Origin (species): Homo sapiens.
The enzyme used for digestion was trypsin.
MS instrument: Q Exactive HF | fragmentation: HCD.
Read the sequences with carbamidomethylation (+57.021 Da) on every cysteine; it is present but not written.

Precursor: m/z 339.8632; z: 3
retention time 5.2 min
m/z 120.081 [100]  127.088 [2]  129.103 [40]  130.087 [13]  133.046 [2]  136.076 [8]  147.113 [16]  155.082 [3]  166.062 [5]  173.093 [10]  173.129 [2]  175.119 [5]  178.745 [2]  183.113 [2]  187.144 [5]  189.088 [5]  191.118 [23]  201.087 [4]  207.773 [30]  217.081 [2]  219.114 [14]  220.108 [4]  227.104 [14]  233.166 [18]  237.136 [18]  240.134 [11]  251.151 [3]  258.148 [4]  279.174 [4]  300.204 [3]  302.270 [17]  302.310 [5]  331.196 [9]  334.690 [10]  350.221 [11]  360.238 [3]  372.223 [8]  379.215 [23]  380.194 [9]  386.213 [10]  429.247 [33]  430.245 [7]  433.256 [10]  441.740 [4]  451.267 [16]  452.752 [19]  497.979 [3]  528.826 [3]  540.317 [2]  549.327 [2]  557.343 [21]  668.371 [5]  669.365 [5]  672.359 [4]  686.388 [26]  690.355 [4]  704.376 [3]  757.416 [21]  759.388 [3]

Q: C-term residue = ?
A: Lysine (K)

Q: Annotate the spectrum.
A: 147.113 = y1; 372.223 = y3; 429.247 = y4; 557.343 = y5; 279.174 = y5^2; 686.388 = y6; 757.416 = y7; 379.215 = y7^2; 452.752 = y8^2; 129.103 = y1-H2O; 130.087 = y1-NH3; 258.148 = y2-NH3; 540.317 = y5-NH3; 668.371 = y6-H2O; 669.365 = y6-NH3; 334.690 = y6-H2O^2; 233.166 = a2; 127.088 = int(GP-CO); 155.082 = int(GP); 173.093 = int(AE-CO); 191.118 = int(FA-CO); 201.087 = int(AE); 219.114 = int(FA); 120.081 = imm F

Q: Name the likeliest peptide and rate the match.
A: IFAEKGPQK, very strong

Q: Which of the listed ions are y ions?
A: y1, y3, y4, y5, y6, y7 and y8.

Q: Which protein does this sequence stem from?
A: Tenascin (TNC, P24821), residues 1867 to 1875.

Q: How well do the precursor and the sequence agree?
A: Calculated m/z 339.8624 implies an error of +2.2 ppm.